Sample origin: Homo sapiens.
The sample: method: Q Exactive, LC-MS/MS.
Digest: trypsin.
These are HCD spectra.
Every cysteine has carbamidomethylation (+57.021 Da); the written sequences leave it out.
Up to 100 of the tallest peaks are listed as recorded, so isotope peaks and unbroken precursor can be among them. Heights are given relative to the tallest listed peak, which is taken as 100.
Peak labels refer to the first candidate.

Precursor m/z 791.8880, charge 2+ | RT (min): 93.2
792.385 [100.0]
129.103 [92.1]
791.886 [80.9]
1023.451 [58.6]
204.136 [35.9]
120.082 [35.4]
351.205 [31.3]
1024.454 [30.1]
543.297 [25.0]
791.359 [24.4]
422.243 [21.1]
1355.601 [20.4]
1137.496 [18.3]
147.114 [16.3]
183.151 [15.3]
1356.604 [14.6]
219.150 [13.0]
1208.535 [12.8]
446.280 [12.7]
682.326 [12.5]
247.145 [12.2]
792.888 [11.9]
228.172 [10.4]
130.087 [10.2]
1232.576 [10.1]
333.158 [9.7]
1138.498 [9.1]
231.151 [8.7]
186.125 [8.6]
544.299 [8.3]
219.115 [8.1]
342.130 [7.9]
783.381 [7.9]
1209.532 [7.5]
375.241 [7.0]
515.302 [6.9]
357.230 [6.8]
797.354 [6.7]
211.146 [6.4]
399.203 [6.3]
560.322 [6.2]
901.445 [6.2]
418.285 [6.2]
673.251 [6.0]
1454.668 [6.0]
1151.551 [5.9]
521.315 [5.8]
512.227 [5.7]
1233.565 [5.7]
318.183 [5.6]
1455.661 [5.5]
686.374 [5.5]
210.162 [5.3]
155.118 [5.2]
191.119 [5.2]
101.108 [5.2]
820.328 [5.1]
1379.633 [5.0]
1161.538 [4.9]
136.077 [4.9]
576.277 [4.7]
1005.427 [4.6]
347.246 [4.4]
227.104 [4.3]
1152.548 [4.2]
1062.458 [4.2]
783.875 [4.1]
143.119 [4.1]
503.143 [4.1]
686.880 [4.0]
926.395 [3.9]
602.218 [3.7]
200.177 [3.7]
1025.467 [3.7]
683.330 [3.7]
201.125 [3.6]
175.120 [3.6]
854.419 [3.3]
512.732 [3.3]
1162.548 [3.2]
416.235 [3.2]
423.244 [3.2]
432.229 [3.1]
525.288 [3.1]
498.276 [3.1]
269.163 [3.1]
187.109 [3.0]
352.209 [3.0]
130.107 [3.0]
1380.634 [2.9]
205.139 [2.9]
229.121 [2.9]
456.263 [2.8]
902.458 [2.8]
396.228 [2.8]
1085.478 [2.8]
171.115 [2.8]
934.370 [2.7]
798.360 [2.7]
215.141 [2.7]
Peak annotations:
y(1): 147.114
y(2): 204.136
y(3): 351.205
y(4): 422.243
y(5): 521.315
y(10): 1137.496
y(11): 1208.535
y(12): 1355.601
y(13): 1454.668
b(2): 228.172
b(3): 375.241
b(4): 446.280
b(9): 1062.458
b(10): 1161.538
b(11): 1232.576
b(12): 1379.633
y(1)-H2O: 129.103
y(1)-NH3: 130.087
y(2)-H2O: 186.125
y(2)-NH3: 187.109
b(2)-H2O: 210.162
b(2)-NH3: 211.146
b(3)-H2O: 357.230
b(5)-H2O: 543.297
a(1): 101.108
a(2): 200.177
a(3): 347.246
a(4): 418.285
prec-NH3²⁺: 783.381
prec²⁺: 791.886
int(VA-CO): 143.119
int(VA): 171.115
int(FA-CO): 191.119
int(FA): 219.115
int(VF-CO): 219.150
int(PE): 227.104
int(VF): 247.145
int(VFA): 318.183
int(N[Deamidated]PE): 342.130
immonium F: 120.082
y(1)-H2O 13C: 130.107
y(2) 13C: 205.139
y(3) 13C: 352.209
y(4) 13C: 423.244
b(5)-H2O 13C: 544.299
prec²⁺ 13C: 792.385
prec²⁺ 13C2: 792.888
y(10) 13C: 1138.498
b(10) 13C: 1162.548
y(11) 13C: 1209.532
y(12) 13C: 1356.604
b(12) 13C: 1380.634
y(13) 13C: 1455.661
Hits:
* KVFAN[Deamidated]PEDCVAFGK (confidence 0.99)
Share of listed intensity explained: 70%
Source protein: Microsomal glutathione S-transferase 1 (MGST1, P10620)
Position in protein: 42-55
Taxon: Homo sapiens
Observed mass: 1581.761 Da
Order not fixed by the main ion series: N5-C9